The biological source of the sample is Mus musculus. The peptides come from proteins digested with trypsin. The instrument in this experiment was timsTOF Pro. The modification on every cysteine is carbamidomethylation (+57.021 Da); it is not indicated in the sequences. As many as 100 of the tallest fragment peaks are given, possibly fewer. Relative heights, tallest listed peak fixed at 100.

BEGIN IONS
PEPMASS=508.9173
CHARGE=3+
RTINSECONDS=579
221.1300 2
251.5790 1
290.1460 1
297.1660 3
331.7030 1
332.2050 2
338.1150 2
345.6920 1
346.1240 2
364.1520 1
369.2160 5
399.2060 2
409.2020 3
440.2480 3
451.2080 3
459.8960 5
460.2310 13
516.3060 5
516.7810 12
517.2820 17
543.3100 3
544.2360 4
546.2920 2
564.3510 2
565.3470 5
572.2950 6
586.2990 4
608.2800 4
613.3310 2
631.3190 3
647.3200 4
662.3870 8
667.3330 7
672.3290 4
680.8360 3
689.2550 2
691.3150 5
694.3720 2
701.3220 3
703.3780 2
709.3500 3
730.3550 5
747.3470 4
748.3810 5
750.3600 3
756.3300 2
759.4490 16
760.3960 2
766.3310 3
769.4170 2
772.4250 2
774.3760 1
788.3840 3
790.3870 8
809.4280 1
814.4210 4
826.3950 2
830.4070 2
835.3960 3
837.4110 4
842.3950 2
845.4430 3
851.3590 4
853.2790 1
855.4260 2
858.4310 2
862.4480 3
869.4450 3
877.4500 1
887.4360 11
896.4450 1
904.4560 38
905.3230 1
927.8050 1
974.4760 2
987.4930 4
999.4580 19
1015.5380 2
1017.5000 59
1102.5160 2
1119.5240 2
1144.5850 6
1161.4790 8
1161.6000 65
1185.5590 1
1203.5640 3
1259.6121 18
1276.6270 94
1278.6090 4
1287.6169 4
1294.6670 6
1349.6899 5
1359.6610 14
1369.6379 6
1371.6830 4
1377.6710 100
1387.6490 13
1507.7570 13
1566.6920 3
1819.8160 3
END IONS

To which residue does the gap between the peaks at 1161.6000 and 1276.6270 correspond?
Taking the difference yields 115.0270, in agreement with aspartate (D), residue mass 115.0269.

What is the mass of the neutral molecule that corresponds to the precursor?
1523.730 Da, where the mass equals 3 times (m/z − 1.00728).

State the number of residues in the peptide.
Residue count: 12.

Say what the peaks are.
290.1460	y2
297.1660	y4 2+
904.4560	y7
516.7810	y8 2+
1161.6000	y9
1276.6270	y10
1377.6710	y11
459.8960	y11 3+
364.1520	b3
409.2020	b7 2+
691.3150	y5-NH3
790.3870	y6-NH3
887.4360	y7-NH3
1015.5380	y8-NH3
1144.5850	y9-NH3
572.2950	y9-H2O 2+
1259.6121	y10-NH3
1359.6610	y11-H2O
680.8360	y11-NH3 2+
701.3220	b6-NH3
221.1300	a2
346.1240	int TDE
440.2480	int KPVD
730.3550	int PVDRFD

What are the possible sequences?
FTDEKPVDRFDR 0.99